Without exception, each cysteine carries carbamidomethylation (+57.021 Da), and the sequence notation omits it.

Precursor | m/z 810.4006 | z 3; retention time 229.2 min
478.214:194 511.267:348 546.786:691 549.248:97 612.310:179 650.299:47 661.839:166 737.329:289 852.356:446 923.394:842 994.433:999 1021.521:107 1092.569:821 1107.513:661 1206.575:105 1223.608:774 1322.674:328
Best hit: LASHGLDLVDAMVIAADSTASDEK
Probability: 90%
Other contenders: none
Modified residues: none | Elemental formula: C102H169N27O39S | Matched intensity: 100% | Backbone bonds with an ion: 11 of 23 | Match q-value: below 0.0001 | Observed mass: 2428.180 Da | Stretches of unproven order: L1-D10, S21-K24
Peak labels:
- y_4, 478.214
- y_5, 549.248
- y_6, 650.299
- y_7, 737.329
- y_8, 852.356
- y_9, 923.394
- y_10, 994.433
- y_11, 1107.513
- y_12, 1206.575
- b_10, 1021.521
- b_10^2, 511.267
- b_11, 1092.569
- b_11^2, 546.786
- b_12, 1223.608
- b_12^2, 612.310
- b_13, 1322.674
- b_13^2, 661.839

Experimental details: Species sampled: Pseudomonas putida KT2440. Sample details: strain: PaW85 (KT2440 isogenic); material: whole cells; genotype: truA deletion; medium: M9 glucose + casamino acids; time: mid-log phase. Enzyme used for proteolysis: trypsin. Note that the instrument was LTQ Orbitrap XL.